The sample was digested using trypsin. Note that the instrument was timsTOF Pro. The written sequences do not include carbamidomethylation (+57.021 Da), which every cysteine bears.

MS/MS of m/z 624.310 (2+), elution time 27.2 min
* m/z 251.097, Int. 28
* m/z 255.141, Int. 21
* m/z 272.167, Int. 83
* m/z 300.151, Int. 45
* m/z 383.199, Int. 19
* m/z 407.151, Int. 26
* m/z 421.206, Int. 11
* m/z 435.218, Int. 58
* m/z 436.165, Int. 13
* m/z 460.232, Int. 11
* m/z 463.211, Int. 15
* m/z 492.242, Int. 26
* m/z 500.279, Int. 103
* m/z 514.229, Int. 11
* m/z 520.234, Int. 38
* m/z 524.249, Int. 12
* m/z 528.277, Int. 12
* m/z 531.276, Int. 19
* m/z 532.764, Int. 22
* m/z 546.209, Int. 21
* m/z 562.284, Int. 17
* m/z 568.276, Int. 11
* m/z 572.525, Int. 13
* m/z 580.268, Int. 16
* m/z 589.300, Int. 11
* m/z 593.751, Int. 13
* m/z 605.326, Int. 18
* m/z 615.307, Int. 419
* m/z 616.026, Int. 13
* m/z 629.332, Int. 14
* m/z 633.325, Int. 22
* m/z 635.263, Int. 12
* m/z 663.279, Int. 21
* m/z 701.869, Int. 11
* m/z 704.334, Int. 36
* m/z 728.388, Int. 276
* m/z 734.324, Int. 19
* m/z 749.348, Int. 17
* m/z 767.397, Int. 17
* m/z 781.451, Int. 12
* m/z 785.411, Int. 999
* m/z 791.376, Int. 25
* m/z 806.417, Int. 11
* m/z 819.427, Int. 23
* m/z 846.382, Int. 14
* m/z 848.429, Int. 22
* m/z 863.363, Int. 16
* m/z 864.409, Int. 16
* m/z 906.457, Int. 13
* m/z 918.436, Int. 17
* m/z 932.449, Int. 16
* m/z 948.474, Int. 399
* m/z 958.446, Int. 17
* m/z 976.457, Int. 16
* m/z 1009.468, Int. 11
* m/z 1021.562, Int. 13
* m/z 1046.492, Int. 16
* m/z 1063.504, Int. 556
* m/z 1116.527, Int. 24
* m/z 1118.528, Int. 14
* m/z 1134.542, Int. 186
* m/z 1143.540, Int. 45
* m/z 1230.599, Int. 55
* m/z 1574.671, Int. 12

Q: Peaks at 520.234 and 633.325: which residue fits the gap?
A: Delta = 113.091; match: leucine or isoleucine (L/I) (residue mass 113.084).

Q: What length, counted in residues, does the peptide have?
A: It has 11 residues.

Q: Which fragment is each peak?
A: {"255.14": "y2-NH3+", "272.17": "y2+", "300.15": "b3+", "383.20": "y3-H2O+", "407.15": "internal ADYG", "435.22": "a4+", "463.21": "b4+", "492.24": "a5+", "500.28": "y4+", "520.23": "b5+", "605.33": "a6+", "615.31": "y5+", "633.33": "b6+", "728.39": "y6+", "767.40": "y7-H2O+", "785.41": "y7+", "948.47": "y8+", "958.45": "b9-H2O+", "976.46": "b9+", "1046.49": "y9-NH3+", "1063.50": "y9+", "1116.53": "y10-H2O+", "1134.54": "y10+"}

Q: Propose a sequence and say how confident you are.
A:
1) LADYGLDVEPR (99%)

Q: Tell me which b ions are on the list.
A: b3, b4, b5, b6 and b9.

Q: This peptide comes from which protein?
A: Probable electron transfer flavoprotein subunit beta (PDIGIT_LOCUS10051, A0A9W4UJ60), residues 211 to 221.

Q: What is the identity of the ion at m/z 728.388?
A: The peak at m/z 728.388 is assigned to y6+, which represents the last 6 residues (LDVEPR), charge 1+.